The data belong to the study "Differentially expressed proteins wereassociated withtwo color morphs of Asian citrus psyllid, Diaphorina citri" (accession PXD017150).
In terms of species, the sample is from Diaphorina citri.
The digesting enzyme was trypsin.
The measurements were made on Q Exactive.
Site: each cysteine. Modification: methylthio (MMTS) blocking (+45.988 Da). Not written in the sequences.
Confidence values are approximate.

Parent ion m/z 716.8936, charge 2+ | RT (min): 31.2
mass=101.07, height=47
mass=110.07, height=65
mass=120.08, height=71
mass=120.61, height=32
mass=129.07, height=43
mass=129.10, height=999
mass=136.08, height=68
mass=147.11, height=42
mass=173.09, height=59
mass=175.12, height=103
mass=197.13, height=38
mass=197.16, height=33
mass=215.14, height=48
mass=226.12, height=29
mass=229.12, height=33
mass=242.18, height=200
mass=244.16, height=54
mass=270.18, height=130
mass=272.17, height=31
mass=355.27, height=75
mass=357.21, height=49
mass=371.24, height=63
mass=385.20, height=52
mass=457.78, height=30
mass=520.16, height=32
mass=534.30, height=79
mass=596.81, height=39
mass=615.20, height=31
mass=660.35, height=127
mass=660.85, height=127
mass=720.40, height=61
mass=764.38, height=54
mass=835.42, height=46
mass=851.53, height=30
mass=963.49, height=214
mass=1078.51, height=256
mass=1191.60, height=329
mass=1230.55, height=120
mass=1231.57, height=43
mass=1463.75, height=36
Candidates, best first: {"IKLN(+0.98)GAATEYPVR": "99%"}
Calculated monoisotopic mass: 1431.7722 Da | Precursor mass error: +0.3 ppm | Protein's organism: Diaphorina citri | Residues the ladder does not order: G5-A6, T8-E9, P11-V12
Peak labels:
ion	m/z
y11	1191.60
y10	1078.51
y9	963.49
b2	242.18
y12^2 isotope	660.85
y12^2	660.35
y1	175.12
y4	534.30
b3	355.27
imm Y	136.08
y3	371.24
int AT	173.09
y6	764.38
int KLN(+0.98)	357.21
int GA-CO	101.07
y7	835.42
int GA	129.07
int PV	197.13
int LN(+0.98)	229.12